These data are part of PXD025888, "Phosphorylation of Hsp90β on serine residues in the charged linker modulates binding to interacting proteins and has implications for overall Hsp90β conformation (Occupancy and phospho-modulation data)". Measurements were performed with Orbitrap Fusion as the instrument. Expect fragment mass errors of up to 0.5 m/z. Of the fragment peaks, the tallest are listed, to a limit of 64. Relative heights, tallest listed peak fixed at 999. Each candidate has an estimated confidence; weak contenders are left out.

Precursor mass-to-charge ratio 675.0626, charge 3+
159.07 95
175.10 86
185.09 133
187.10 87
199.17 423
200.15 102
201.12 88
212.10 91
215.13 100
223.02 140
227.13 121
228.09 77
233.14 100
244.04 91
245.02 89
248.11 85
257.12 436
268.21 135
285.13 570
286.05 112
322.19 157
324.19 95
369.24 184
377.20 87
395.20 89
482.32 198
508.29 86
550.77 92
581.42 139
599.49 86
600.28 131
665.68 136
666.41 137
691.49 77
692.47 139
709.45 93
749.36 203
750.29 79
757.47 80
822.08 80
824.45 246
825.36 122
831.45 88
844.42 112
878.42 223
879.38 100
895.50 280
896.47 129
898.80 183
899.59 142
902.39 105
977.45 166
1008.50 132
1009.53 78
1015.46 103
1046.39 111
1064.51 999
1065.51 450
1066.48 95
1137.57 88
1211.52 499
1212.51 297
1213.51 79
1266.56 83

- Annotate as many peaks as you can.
  - 185.09: y3++
- 199.17: a2
- 227.13: b2
- 268.21: y2
- 369.24: y3
- 377.20: b9+++
- 482.32: y4
- 508.29: b8++
- 581.42: y5
- 600.28: b10++
- 691.49: y6-H2O
- 709.45: y6
- 757.47: b6
- 822.08: y14-H2O++
- 824.45: y7
- 825.36: y7 iso1
- 831.45: y14++
- 878.42: b15++
- 895.50: y8
- 896.47: y8 iso1
- 1008.50: y9
- 1009.53: y9 iso1
- 1015.46: b8
- 1137.57: y10
- 1266.56: y11

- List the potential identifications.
  * LLK(+8.01)EEK(+8.01)EELADQVLTLK(+8.01) | near certain

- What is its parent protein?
  E3 ubiquitin-protein ligase BRE1A (RNF20, Q5VTR2), residues 776 to 792.

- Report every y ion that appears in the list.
  y2, y3, y4, y5, y6, y7, y8, y9, y10, y11 and y14.

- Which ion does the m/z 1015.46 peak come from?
  m/z 1015.46 corresponds to b8, i.e. the first 8 residues (LLKEEKEE), charge 1+.